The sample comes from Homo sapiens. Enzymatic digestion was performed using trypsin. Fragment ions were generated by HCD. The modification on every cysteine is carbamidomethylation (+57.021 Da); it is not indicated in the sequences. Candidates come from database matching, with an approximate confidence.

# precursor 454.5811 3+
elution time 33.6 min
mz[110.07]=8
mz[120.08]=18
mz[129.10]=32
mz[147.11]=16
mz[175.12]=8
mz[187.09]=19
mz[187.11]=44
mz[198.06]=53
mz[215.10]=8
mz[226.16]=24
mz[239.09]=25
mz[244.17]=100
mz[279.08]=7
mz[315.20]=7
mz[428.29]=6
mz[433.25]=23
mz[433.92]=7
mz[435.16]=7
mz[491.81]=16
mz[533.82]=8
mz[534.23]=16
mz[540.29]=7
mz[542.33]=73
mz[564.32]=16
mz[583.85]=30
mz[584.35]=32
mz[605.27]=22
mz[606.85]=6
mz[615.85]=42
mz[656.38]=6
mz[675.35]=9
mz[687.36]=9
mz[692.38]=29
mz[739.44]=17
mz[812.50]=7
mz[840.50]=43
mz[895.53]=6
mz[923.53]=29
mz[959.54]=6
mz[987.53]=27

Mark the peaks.
129.10 is y1-H2O, 147.11 is y1, 226.16 is y2-H2O, 244.17 is y2, 279.08 is b2, 315.20 is y3, 428.29 is y4, 433.25 is prec-CH4SO+++, 491.81 is y9++, 533.82 is y10-NH3++, 542.33 is y10++, 583.85 is y11-CH4SO++, 584.35 is y11-CH4SO++ iso1, 606.85 is y11-H2O++, 615.85 is y11++, 812.50 is y7

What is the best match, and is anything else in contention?
1. MM[Oxidation]TGLRVELAPK - 90%
2. M[Oxidation]MTGLRVELAPK - 10%

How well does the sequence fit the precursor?
The theoretical m/z is 454.5808, which gives an error of +0.6 ppm.

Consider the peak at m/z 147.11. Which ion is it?
That's y1 at m/z 147.11, in other words the last residue (K), charge 1+.

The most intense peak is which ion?
m/z 244.17 is assigned as y2, that is, the last 2 residues (PK), charge 1+.

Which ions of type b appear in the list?
b2.